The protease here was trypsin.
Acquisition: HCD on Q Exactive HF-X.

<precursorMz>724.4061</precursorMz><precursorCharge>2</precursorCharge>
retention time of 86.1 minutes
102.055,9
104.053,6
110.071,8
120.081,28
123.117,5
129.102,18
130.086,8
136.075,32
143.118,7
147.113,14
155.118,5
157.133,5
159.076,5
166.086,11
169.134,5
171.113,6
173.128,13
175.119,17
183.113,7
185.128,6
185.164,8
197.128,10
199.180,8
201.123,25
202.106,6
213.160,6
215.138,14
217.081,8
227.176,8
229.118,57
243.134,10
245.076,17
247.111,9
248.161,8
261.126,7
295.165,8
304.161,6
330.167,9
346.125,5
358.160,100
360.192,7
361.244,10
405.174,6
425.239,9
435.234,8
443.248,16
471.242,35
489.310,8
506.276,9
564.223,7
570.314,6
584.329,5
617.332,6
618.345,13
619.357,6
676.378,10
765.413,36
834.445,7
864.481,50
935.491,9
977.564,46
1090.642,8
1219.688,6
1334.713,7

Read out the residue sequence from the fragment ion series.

The precursor ion (m/z 724.4061, charge 2+) has a neutral mass of 1446.798 Da.

The y-ion series, read from the C-terminus, with a start of 19.018 (water plus a proton):
y1 147.113: +128.095 = K
y2 248.161: +101.048 = T
y3 361.244: +113.083 = L/I
y5 618.345: +257.101 = a gap that may be A + W, or C(+57.02) + P, or E + Q (this step gives no order)
y6 765.413: +147.068 = F
y7 864.481: +99.068 = V
y8 977.564: +113.083 = L/I
y9 1090.642: +113.078 = L/I
y10 1219.688: +129.046 = E
y11 1334.713: +115.025 = D
Last y -> MH+ (whole peptide): 113.09 = L/I

Stepping through the b ions from the N-terminus, beginning from a proton (1.007):
b2 229.118: +228.111 = a gap that may be D + L/I, or E + V, or M + P (this step gives no order)
b3 358.160: +129.042 = E
b4 471.242: +113.082 = L/I
b5 584.329: +113.087 = L/I

What the steps support is LDELLVF(257.101 Da)LTK; they leave the rest open. I and L are not distinguished.

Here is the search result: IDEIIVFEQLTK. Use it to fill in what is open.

The gap of 257.101 is EQ, calculated 257.101.
Its calculated mass is 1446.797 Da, and the precursor gives 1446.798.

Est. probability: 0.99
Peak assignments:
- 102.06: imm. E
- 120.08: imm. F
- 129.10: y1-18
- 130.09: y1-17
- 147.11: y1
- 185.16: internal IV-28
- 197.13: internal LT-18
- 199.18: internal II-28
- 201.12: a2
- 213.16: internal IV
- 215.14: internal LT
- 217.08: internal DE-28
- 227.18: internal II
- 229.12: b2
- 243.13: internal EI
- 245.08: internal DE
- 248.16: y2
- 330.17: a3
- 358.16: b3
- 361.24: y3
- 405.17: internal FEQ
- 443.25: a4
- 471.24: b4
- 584.33: b5
- 618.35: y5
- 765.41: y6
- 864.48: y7
- 977.56: y8
- 1090.64: y9
- 1219.69: y10
- 1334.71: y11
Probable second peptide in the scan: VM(ox)LMPEDKPETDLIM(ox)IATGTGIAPYR, charge 4, m/z 724.37; its peaks: y1 175.12, b2 247.11, b3 360.19, y3 435.23, y5 619.36, y6 676.38, y8 834.45, y9 935.49